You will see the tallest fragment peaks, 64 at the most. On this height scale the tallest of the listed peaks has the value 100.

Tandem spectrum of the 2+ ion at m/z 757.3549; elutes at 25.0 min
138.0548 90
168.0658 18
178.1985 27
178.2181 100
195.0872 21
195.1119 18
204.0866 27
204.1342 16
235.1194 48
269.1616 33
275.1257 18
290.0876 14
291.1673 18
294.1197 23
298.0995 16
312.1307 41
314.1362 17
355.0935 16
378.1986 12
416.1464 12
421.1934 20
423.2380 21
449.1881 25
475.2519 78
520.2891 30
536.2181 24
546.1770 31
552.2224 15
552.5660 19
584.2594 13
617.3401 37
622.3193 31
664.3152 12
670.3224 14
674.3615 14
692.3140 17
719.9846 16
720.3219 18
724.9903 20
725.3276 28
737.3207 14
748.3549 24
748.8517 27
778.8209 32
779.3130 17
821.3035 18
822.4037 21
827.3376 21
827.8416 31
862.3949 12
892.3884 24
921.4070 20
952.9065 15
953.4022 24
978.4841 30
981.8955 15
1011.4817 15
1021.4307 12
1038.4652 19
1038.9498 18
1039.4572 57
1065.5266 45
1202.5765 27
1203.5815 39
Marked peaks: 475.2519 [y5], 1039.4572 [b10], 1065.5266 [y11], 312.1307 [b3], 1203.5815 [y12 13C], 622.3193 [y6], 978.4841 [y10], 748.8517 [prec-NH3++], 1202.5765 [y12], 449.1881 [b4], 748.3549 [prec-H2O++], 892.3884 [b9], 536.2181 [b5], 294.1197 [b3-H2O], 822.4037 [y8], 421.1934 [a4], 291.1673 [y3], 692.3140 [b7], 204.1342 [y2], 670.3224 [y13++], 378.1986 [y4], 664.3152 [a7]
ID: SSHHSGVAEFPSSGK - very strong, 99%
PTMs: none | Molecular formula: C64H96N20O23 | Theoretical neutral mass: 1512.6957 Da | Precursor error: -0.3 ppm | Cleavages seen: 10 of 14 | Precursor neutral mass: 1512.695 Da | Cleavage: one end was not made by the enzyme | Stretches of unproven order: G6-V7, A8-E9, G14-K15

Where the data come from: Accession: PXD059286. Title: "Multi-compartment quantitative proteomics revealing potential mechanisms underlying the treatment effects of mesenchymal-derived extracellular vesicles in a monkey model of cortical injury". The origin of the sample is Macaca mulatta. Conditions of this sample: material: depleted plasma; health: cortical injury of primary motor cortex; time: 14 days after injury (before second infusion). enzyme=trypsin. Data were collected with HCD fragmentation on Orbitrap Fusion Lumos.